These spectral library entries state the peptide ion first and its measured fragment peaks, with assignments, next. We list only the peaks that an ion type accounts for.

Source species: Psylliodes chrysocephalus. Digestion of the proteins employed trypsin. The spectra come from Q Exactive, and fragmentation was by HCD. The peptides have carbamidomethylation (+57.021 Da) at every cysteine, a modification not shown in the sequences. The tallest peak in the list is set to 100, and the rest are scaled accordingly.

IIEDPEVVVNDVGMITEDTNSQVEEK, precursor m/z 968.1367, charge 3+
m/z = 199.180 | h = 36 | ion = a2
m/z = 227.175 | h = 31 | ion = b2
m/z = 258.144 | h = 22 | ion = y2-18
m/z = 276.156 | h = 16 | ion = y2
m/z = 326.172 | h = 25 | ion = internal PEV
m/z = 329.146 | h = 24 | ion = internal VND
m/z = 387.186 | h = 22 | ion = y3-18
m/z = 405.199 | h = 27 | ion = y3
m/z = 425.238 | h = 18 | ion = internal PEVV
m/z = 428.212 | h = 16 | ion = internal VVND
m/z = 504.265 | h = 20 | ion = y4
m/z = 719.356 | h = 17 | ion = y6
m/z = 796.408 | h = 37 | ion = b7
m/z = 833.408 | h = 28 | ion = y7
m/z = 895.484 | h = 32 | ion = b8
m/z = 934.444 | h = 33 | ion = y8
m/z = 1049.478 | h = 46 | ion = y9
m/z = 1178.524 | h = 44 | ion = y10
m/z = 1223.595 | h = 19 | ion = b11
m/z = 1279.562 | h = 100 | ion = y11
m/z = 1338.619 | h = 42 | ion = y24^2+
m/z = 1379.704 | h = 27 | ion = b13
m/z = 1392.646 | h = 26 | ion = y12
m/z = 1451.704 | h = 22 | ion = p^2+
m/z = 1580.723 | h = 41 | ion = y14
Confidence: near certain, 99%

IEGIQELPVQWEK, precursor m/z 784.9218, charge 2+
m/z = 129.102 | h = 16 | ion = y1-18
m/z = 130.086 | h = 10 | ion = y1-17
m/z = 143.118 | h = 24 | ion = internal GI-28
m/z = 147.113 | h = 17 | ion = y1
m/z = 159.092 | h = 10 | ion = Imm-W
m/z = 171.113 | h = 10 | ion = internal GI
m/z = 187.071 | h = 7 | ion = internal EG
m/z = 197.129 | h = 7 | ion = internal PV
m/z = 215.139 | h = 52 | ion = a2
m/z = 242.151 | h = 11 | ion = internal IQ
m/z = 243.134 | h = 68 | ion = b2
m/z = 258.108 | h = 17 | ion = internal QE
m/z = 258.144 | h = 7 | ion = y2-18
m/z = 276.155 | h = 8 | ion = y2
m/z = 299.172 | h = 13 | ion = internal GIQ
m/z = 300.155 | h = 100 | ion = b3
m/z = 325.188 | h = 27 | ion = internal PVQ
m/z = 371.192 | h = 19 | ion = internal IQE
m/z = 385.245 | h = 45 | ion = a4
m/z = 413.242 | h = 16 | ion = b4
m/z = 428.214 | h = 21 | ion = internal EGIQ
m/z = 462.235 | h = 32 | ion = y3
m/z = 541.300 | h = 12 | ion = b5
m/z = 569.800 | h = 15 | ion = y9-18^2+
m/z = 573.269 | h = 9 | ion = y4-17
m/z = 590.296 | h = 19 | ion = y4
m/z = 640.307 | h = 12 | ion = internal PVQWE
m/z = 670.338 | h = 14 | ion = b6
m/z = 899.500 | h = 43 | ion = y7
m/z = 1028.544 | h = 43 | ion = y8
m/z = 1138.588 | h = 9 | ion = y9-18
m/z = 1139.569 | h = 32 | ion = y9-17
m/z = 1156.599 | h = 48 | ion = y9
m/z = 1326.704 | h = 26 | ion = y11
Confidence: near certain, 99%

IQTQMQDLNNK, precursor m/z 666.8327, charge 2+
m/z = 101.071 | h = 9 | ion = Imm-Q
m/z = 129.102 | h = 29 | ion = y1-18
m/z = 130.086 | h = 8 | ion = y1-17
m/z = 147.113 | h = 15 | ion = y1
m/z = 212.104 | h = 8 | ion = internal QT-18
m/z = 214.155 | h = 9 | ion = a2
m/z = 225.123 | h = 37 | ion = b2-17
m/z = 230.114 | h = 31 | ion = internal QT
m/z = 242.150 | h = 93 | ion = b2
m/z = 244.129 | h = 4 | ion = y2-17
m/z = 261.156 | h = 18 | ion = y2
m/z = 325.187 | h = 5 | ion = b3-18
m/z = 343.198 | h = 15 | ion = b3
m/z = 358.167 | h = 12 | ion = y3-17
m/z = 361.156 | h = 4 | ion = internal TQM
m/z = 375.198 | h = 27 | ion = y3
m/z = 488.286 | h = 24 | ion = y4
m/z = 489.211 | h = 4 | ion = internal QTQM
m/z = 546.253 | h = 5 | ion = y9^2+
m/z = 601.284 | h = 30 | ion = y10-18^2+
m/z = 603.312 | h = 29 | ion = y5
m/z = 657.826 | h = 14 | ion = p-18^2+
m/z = 714.340 | h = 13 | ion = y6-17
m/z = 731.370 | h = 30 | ion = y6
m/z = 828.369 | h = 3 | ion = b7-17
m/z = 845.378 | h = 5 | ion = b7
m/z = 862.407 | h = 39 | ion = y7
m/z = 973.434 | h = 14 | ion = y8-17
m/z = 990.470 | h = 17 | ion = y8
m/z = 1074.485 | h = 11 | ion = y9-17
m/z = 1091.514 | h = 100 | ion = y9
m/z = 1202.549 | h = 10 | ion = y10-17
Confidence: near certain, 99%

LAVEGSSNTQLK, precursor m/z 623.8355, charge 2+
m/z = 86.097 | h = 30 | ion = Imm-L/I
m/z = 129.102 | h = 22 | ion = y1-18
m/z = 130.086 | h = 12 | ion = y1-17
m/z = 143.118 | h = 11 | ion = internal AV-28
m/z = 147.113 | h = 27 | ion = y1
m/z = 157.134 | h = 39 | ion = a2
m/z = 171.113 | h = 9 | ion = internal AV
m/z = 185.128 | h = 100 | ion = b2
m/z = 201.123 | h = 26 | ion = internal VE-28
m/z = 229.118 | h = 29 | ion = internal VE
m/z = 230.115 | h = 5 | ion = internal TQ
m/z = 260.197 | h = 6 | ion = y2
m/z = 284.197 | h = 24 | ion = b3
m/z = 286.138 | h = 5 | ion = internal VEG
m/z = 300.154 | h = 5 | ion = internal AVE
m/z = 385.246 | h = 3 | ion = a4
m/z = 388.255 | h = 6 | ion = y3
m/z = 413.239 | h = 6 | ion = b4
m/z = 482.242 | h = 4 | ion = y9^2+
m/z = 489.305 | h = 8 | ion = y4
m/z = 531.773 | h = 8 | ion = y10^2+
m/z = 603.342 | h = 6 | ion = y5
m/z = 690.380 | h = 12 | ion = y6
m/z = 777.409 | h = 12 | ion = y7
m/z = 816.415 | h = 5 | ion = y8-18
m/z = 834.432 | h = 83 | ion = y8
m/z = 945.466 | h = 14 | ion = y9-18
m/z = 946.455 | h = 5 | ion = y9-17
m/z = 963.474 | h = 67 | ion = y9
m/z = 1062.543 | h = 27 | ion = y10
m/z = 1133.585 | h = 9 | ion = y11
Confidence: near certain, 99%